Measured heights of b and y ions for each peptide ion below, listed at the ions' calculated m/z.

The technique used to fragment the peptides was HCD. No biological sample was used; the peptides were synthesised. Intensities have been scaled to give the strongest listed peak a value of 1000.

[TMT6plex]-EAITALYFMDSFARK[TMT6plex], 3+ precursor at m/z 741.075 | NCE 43
266.692 <20> <y2 2+>
302.211 <40> <y3 2+>
359.213 <830> <b1>
375.745 <50> <y4 2+>
376.276 <610> <y1>
419.261 <1000> <y5 2+>
430.250 <840> <b2>
476.774 <30> <y6 2+>
532.377 <20> <y2>
542.295 <20> <y7 2+>
543.334 <420> <b3>
603.414 <20> <y3>
615.829 <30> <y8 2+>
644.382 <390> <b4>
715.419 <570> <b5>
750.482 <20> <y4>
753.902 <30> <y10 2+>
789.421 <20> <y11 2+>
828.503 <380> <b6>
837.514 <200> <y5>
839.945 <60> <y12 2+>
896.487 <20> <y13 2+>
923.474 <20> <b14 2+>
932.005 <20> <y14 2+>
952.541 <60> <y6>
991.566 <100> <b7>
1083.582 <70> <y7>
1138.635 <30> <b8>
1230.650 <90> <y8>
1384.702 <10> <b10>
1393.714 <50> <y9>
1506.798 <20> <y10>
1577.835 <20> <y11>

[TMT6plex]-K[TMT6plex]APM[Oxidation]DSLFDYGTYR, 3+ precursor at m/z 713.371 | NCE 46
175.119 <540> <y1>
294.218 <250> <b1 2+>
329.736 <240> <b2 2+>
338.182 <140> <y2>
378.263 <40> <b3 2+>
461.209 <50> <y7 2+>
496.251 <160> <y4>
509.294 <50> <b5 2+>
552.810 <50> <b6 2+>
587.428 <230> <b1>
658.465 <90> <b2>
659.315 <1000> <y5>
774.342 <90> <y6>
921.410 <70> <y7>
1034.494 <50> <y8>
1121.526 <180> <y9>
1236.553 <40> <y10>

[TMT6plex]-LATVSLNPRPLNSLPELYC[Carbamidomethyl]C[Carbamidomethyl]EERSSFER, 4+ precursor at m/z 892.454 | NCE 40
175.119 <1000> <y1>
226.119 <50> <y3 2+>
304.162 <50> <y2>
343.254 <480> <b1>
391.201 <240> <y6 2+>
414.291 <280> <b2>
451.230 <50> <y3>
455.723 <200> <y7 2+>
515.339 <310> <b3>
520.244 <40> <y8 2+>
538.262 <90> <y4>
591.364 <170> <b9 2+>
600.259 <40> <y9 2+>
614.407 <310> <b4>
625.294 <230> <y5>
680.274 <50> <y10 2+>
696.432 <50> <b11 2+>
701.440 <470> <b5>
753.454 <170> <b12 2+>
761.806 <40> <y11 2+>
781.395 <40> <y6>
796.970 <430> <b13 2+>
814.524 <170> <b6>
818.348 <190> <y12 2+>
853.512 <400> <b14 2+>
880.416 <60> <y21 3+>
928.567 <360> <b7>
931.396 <240> <y14 2+>
966.559 <430> <b16 2+>
987.938 <50> <y15 2+>
1023.101 <100> <b17 2+>
1031.454 <60> <y16 2+>
1051.841 <30> <y26 3+>
1075.520 <110> <y27 3+>
1088.475 <120> <y17 2+>
1131.565 <90> <b27 3+>
1145.017 <40> <y18 2+>
1193.544 <370> <y19 2+>

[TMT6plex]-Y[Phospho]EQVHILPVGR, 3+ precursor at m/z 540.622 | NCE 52
175.119 <480> <y1>
214.634 <10> <y4 2+>
232.140 <180> <y2>
271.176 <140> <y5 2+>
331.209 <100> <y3>
428.262 <620> <y4>
473.200 <620> <b1>
483.718 <40> <b5 2+>
541.346 <370> <y5>
602.242 <710> <b2>
654.430 <180> <y6>
730.301 <1000> <b3>
791.489 <50> <y7>
829.369 <210> <b4>

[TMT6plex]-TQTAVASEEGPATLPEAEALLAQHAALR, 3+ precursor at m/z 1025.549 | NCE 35
175.119 <50> <y1>
288.203 <10> <y2>
331.218 <20> <b1>
359.240 <30> <y3>
430.277 <50> <y4>
440.262 <10> <y8 2+>
459.276 <40> <b2>
532.322 <20> <y10 2+>
560.324 <60> <b3>
567.336 <70> <y5>
631.361 <220> <b4>
632.362 <50> <y12 2+>
695.395 <70> <y6>
730.430 <370> <b5>
745.410 <60> <y14 2+>
766.432 <180> <y7>
801.467 <340> <b6>
801.952 <10> <y15 2+>
879.516 <180> <y8>
888.499 <140> <b7>
992.600 <110> <y9>
1017.541 <200> <b8>
1063.637 <150> <y10>
1146.584 <340> <b9>
1192.680 <110> <y11>
1203.605 <460> <b10>
1263.717 <120> <y12>
1300.658 <10> <b11>
1371.695 <50> <b12>
1372.714 <20> <y27 2+>
1392.759 <60> <y13>
1472.743 <110> <b13>
1489.812 <1000> <y14>
1585.827 <50> <b14>
1602.896 <80> <y15>
1703.944 <50> <y16>
1774.981 <10> <y17>
1872.034 <10> <y18>

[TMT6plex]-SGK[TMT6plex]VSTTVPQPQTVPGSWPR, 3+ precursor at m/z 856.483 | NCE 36
175.119 <30> <y1>
272.172 <70> <y2>
317.202 <20> <b1>
350.182 <20> <y6 2+>
366.244 <30> <b3 2+>
415.779 <40> <b4 2+>
458.251 <20> <y3>
459.295 <70> <b5 2+>
509.818 <230> <b6 2+>
560.342 <1000> <b7 2+>
562.796 <110> <y10 2+>
602.305 <30> <y5>
609.877 <740> <b8 2+>
675.352 <20> <y12 2+>
699.357 <540> <y6>
722.432 <230> <b10 2+>
731.482 <50> <b3>
798.426 <100> <y7>
830.550 <60> <b4>
834.988 <20> <b12 2+>
885.512 <10> <b13 2+>
899.473 <210> <y8>
917.582 <40> <b5>
1018.630 <80> <b6>
1027.532 <80> <y9>
1119.677 <250> <b7>
1124.585 <890> <y10>
1197.165 <20> <b19 2+>
1218.746 <240> <b8>
1252.643 <60> <y11>
1349.696 <610> <y12>
1443.857 <60> <b10>
1448.765 <20> <y13>
1549.812 <10> <y14>

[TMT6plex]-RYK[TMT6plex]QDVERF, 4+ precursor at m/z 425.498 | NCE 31
166.086 <90> <y1>
193.639 <40> <b1 2+>
302.869 <30> <b3 3+>
322.187 <120> <y2>
345.555 <30> <b4 3+>
383.898 <1000> <b5 3+>
386.271 <30> <b1>
416.920 <40> <b6 3+>
451.230 <260> <y3>
453.800 <110> <b3 2+>
459.935 <240> <b7 3+>
549.335 <30> <b2>
550.298 <470> <y4>
575.343 <40> <b5 2+>
575.825 <80> <y7 2+>
657.356 <70> <y8 2+>
665.325 <210> <y5>
689.398 <50> <b7 2+>
793.384 <60> <y6>

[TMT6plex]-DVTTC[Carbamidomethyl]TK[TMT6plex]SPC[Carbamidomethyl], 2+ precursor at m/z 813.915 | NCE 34
179.048 <374> <y1>
276.101 <374> <y2>
345.197 <1000> <b1>
363.133 <77> <y3>
444.266 <363> <b2>
491.238 <253> <y6 2+>
545.313 <297> <b3>
632.852 <517> <b7 2+>
646.361 <143> <b4>
676.368 <681> <b8 2+>
720.391 <198> <y4>
724.895 <55> <b9 2+>
806.392 <132> <b5>
821.439 <154> <y5>
907.439 <121> <b6>
981.469 <209> <y6>
1082.517 <121> <y7>
1183.565 <143> <y8>
1264.697 <33> <b7>
1282.633 <66> <y9>

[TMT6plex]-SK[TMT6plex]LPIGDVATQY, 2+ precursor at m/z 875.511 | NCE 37
182.081 <10> <y1>
310.140 <20> <y2>
317.202 <10> <b1>
527.855 <20> <b6 2+>
585.368 <1000> <b7 2+>
634.903 <230> <b8 2+>
670.421 <250> <b9 2+>
674.460 <100> <b2>
720.945 <70> <b10 2+>
784.974 <30> <b11 2+>
787.544 <130> <b3>
884.597 <10> <b4>
997.681 <30> <b5>
1054.703 <10> <b6>
1169.729 <130> <b7>
1268.798 <40> <b8>
1339.835 <30> <b9>

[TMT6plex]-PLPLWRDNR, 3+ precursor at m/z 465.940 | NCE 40
175.119 <460> <y1>
289.162 <940> <y2>
327.223 <50> <b1>
373.688 <10> <y5 2+>
404.189 <100> <y3>
440.307 <1000> <b2>
478.757 <140> <y7 2+>
496.816 <30> <b6 2+>
535.299 <20> <y8 2+>
537.360 <40> <b3>
554.329 <110> <b7 2+>
560.290 <10> <y4>
611.351 <40> <b8 2+>
650.444 <150> <b4>
836.523 <20> <b5>
956.506 <60> <y7>
1069.590 <20> <y8>